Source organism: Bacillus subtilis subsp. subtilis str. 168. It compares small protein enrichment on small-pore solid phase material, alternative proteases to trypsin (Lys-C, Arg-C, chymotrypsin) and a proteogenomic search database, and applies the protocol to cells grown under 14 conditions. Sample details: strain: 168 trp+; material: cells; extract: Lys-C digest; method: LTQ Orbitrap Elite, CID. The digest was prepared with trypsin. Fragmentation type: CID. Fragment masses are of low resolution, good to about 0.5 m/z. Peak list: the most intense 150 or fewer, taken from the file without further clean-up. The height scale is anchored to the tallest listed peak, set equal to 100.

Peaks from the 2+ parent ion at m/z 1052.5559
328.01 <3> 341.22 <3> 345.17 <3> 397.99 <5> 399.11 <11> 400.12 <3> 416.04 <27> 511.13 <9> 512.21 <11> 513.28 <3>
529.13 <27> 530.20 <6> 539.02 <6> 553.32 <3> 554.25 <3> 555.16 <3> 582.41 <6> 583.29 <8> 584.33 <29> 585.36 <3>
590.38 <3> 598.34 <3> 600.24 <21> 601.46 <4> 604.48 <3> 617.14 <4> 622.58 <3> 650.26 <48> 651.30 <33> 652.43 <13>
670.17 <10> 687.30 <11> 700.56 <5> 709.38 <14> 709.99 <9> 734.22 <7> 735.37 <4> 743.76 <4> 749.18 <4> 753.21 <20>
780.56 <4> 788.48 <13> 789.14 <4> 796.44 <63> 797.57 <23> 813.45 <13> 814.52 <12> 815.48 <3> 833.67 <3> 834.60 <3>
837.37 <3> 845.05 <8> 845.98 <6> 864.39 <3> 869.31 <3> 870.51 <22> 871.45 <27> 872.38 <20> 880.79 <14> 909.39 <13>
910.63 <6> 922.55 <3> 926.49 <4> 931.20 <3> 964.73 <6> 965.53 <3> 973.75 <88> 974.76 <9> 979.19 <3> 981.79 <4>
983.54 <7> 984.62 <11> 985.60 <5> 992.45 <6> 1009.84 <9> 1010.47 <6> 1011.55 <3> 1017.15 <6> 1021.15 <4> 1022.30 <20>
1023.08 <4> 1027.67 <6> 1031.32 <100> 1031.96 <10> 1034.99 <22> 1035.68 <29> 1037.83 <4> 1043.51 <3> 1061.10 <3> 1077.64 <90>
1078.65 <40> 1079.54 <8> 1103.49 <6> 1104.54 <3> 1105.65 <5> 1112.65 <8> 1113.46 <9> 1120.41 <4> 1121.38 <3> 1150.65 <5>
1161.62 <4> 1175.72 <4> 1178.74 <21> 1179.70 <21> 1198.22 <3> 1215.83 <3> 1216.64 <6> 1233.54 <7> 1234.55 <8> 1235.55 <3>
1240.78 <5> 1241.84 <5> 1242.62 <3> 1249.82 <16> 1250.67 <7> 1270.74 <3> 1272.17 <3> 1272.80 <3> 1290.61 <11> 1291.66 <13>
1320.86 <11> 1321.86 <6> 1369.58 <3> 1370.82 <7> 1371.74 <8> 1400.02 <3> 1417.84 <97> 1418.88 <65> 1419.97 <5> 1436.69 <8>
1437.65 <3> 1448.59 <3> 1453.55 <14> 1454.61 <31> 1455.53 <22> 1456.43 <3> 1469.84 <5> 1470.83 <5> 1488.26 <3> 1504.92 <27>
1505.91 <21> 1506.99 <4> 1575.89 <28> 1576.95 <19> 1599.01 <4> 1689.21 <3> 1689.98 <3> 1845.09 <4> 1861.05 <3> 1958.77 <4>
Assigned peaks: 584.33 y5; 796.44 y7 +PD; 1077.64 y10 +PAL; 1178.74 y11 +T; 1249.82 y12 +A; 1320.86 y13 +A; 1417.84 y14 +P; 709.38 y14^2+; 1504.92 y15 +S; 753.21 y15^2+; 1575.89 y16 +A; 788.48 y16^2+; 880.79 y18^2+ +AI; 973.75 y20^2+ +GE; 345.17 b3 +(carb)-DGE; 416.04 b4 +A; 529.13 b5 +I; 600.24 b6 +A; 687.30 b7 +S; 926.49 b10 +PAA; 1861.05 b19; 1161.62 y11-NH3; 871.45 y18-H2O^2+; 399.11 b4-NH3; 511.13 b5-H2O; 512.21 b5-NH3; 837.37 b9-H2O; 1290.61 b14-H2O; 909.39 y8 or b10-NH3; 513.28 b5-NH3 iso1; 530.20 b5 iso1; 585.36 y5 iso1; 797.57 y7 iso1; 1078.65 y10 iso1; 1250.67 y12 iso1; 1321.86 y13 iso1; 1418.88 y14 iso1; 1505.91 y15 iso1; 1576.95 y16 iso1
Peptide matches: {"(carb)-DGEAIASPAATPALPDIARPK": "35%"}